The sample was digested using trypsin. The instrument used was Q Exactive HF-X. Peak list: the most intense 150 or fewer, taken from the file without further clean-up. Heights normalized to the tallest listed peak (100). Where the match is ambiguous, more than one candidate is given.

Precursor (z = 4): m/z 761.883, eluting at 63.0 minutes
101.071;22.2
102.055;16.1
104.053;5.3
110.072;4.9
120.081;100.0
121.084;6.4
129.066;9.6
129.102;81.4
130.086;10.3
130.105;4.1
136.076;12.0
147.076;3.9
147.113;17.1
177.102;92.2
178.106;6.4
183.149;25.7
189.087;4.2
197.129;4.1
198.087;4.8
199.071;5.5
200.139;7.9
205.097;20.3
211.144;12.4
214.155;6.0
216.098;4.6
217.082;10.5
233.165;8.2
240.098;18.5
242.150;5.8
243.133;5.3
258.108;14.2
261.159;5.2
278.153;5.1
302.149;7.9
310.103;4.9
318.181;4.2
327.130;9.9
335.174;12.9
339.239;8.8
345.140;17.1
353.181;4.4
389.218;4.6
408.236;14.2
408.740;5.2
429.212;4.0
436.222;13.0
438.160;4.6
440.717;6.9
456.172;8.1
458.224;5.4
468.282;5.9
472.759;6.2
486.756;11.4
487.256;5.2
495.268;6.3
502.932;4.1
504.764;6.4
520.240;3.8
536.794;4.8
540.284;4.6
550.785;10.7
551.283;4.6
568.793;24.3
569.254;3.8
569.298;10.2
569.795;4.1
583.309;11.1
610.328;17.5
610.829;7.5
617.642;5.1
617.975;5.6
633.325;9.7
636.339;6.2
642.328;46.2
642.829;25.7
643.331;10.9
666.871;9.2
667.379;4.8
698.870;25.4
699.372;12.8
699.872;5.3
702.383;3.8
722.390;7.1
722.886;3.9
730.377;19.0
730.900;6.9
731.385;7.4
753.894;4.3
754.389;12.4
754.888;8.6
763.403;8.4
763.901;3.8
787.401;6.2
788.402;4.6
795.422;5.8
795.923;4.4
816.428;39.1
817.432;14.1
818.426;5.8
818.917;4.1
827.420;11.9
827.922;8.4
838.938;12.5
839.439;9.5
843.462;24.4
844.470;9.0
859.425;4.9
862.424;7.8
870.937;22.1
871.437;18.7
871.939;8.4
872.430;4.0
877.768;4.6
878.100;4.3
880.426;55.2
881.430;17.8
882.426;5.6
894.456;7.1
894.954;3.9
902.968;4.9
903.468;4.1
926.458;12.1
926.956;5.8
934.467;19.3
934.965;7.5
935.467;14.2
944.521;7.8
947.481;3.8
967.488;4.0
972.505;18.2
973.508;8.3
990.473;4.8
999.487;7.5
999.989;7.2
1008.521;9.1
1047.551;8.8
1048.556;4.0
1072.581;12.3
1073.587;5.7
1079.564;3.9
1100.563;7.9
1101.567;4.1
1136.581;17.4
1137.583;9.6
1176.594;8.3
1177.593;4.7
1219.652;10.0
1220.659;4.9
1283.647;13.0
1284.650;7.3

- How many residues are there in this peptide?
  Number of residues: 27.

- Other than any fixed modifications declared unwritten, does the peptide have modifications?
  Yes. On the peptide: oxidation on M21.

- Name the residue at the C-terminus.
  Lysine, symbol K.

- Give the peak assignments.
  147.113 y1; 278.153 y2; 335.174 y3; 436.222 y4; 636.339 y6; 880.426 y8; 440.717 y8++; 1008.521 y9; 504.764 y9++; 1079.564 y10; 540.284 y10++; 1136.581 y11; 568.793 y11++; 1283.647 y12; 642.328 y12++; 698.870 y13++; 827.420 y15++; 870.937 y16++; 999.487 y18++; 947.481 y25+++; 205.097 b2; 302.149 b3; 787.401 b7; 934.467 b8; 1047.551 b9; 1176.594 b10; 129.102 y1-H2O; 130.086 y1-NH3; 816.428 y8-CH4SO; 862.424 y8-H2O; 944.521 y9-CH4SO; 1072.581 y11-CH4SO; 536.794 y11-CH4SO++; 1219.652 y12-CH4SO; 610.328 y12-CH4SO++; 633.325 y12-H2O++; 666.871 y13-CH4SO++; 753.894 y14-H2O++; 754.389 y14-NH3++; 795.422 y15-CH4SO++; 838.938 y16-CH4SO++; 926.458 y17-NH3++; 967.488 y18-CH4SO++; 990.473 y18-H2O++; 177.102 a2; 129.066 GA internal; 183.149 PI-CO internal; 189.087 SE-CO internal; 198.087 QS-H2O internal; 199.071 SE-H2O internal; 200.139 AK internal; 211.144 PI internal; 214.155 QL-CO internal; 216.098 QS internal; 217.082 SE internal; 233.165 FL-CO internal; 240.098 EQ-H2O internal; 242.150 QL internal; 243.133 LE internal; 258.108 EQ internal; 261.159 FL internal; 318.181 LFG internal; 327.130 EQS-H2O internal; 339.239 PIK internal; 345.140 EQS internal; 389.218 QLF internal; 458.224 LEQS internal; 468.282 PIKE internal; 520.240 KEDF internal; 583.309 PIKED internal; 730.377 PIKEDF internal; 101.071 imm. Q; 102.055 imm. E; 104.053 imm. M; 120.081 imm. F; 121.084 imm. F isotope; 130.105 y1-H2O isotope; 178.106 a2 isotope; 569.298 y11++ isotope; 569.795 y11++ 2nd isotope; 610.829 y12-CH4SO++ isotope; 642.829 y12++ isotope; 643.331 y12++ 2nd isotope; 699.372 y13++ isotope; 699.872 y13++ 2nd isotope; 731.385 PIKEDF internal isotope; 754.888 y14-NH3++ isotope; 788.402 b7 isotope; 795.923 y15-CH4SO++ isotope; 817.432 y8-CH4SO isotope; 827.922 y15++ isotope; 839.439 y16-CH4SO++ isotope; 871.437 y16++ isotope; 871.939 y16++ 2nd isotope; 881.430 y8 isotope; 882.426 y8 2nd isotope; 926.956 y17-NH3++ isotope; 935.467 b8 isotope; 999.989 y18++ isotope; 1048.556 b9 isotope; 1073.587 y11-CH4SO isotope; 1137.583 y11 isotope; 1177.593 b10 isotope; 1220.659 y12-CH4SO isotope; 1284.650 y12 isotope

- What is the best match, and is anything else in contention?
  GFPIKEDFLEQSEQLFGAKPM[+15.9949]SLTGMK (very high)

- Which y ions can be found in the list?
  y1, y2, y3, y4, y6, y8, y9, y10, y11, y12, y13, y15, y16, y18 and y25.

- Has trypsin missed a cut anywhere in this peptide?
  1 (after K5).

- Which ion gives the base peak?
  m/z 120.081 represents imm. F, namely the immonium ion of phenylalanine.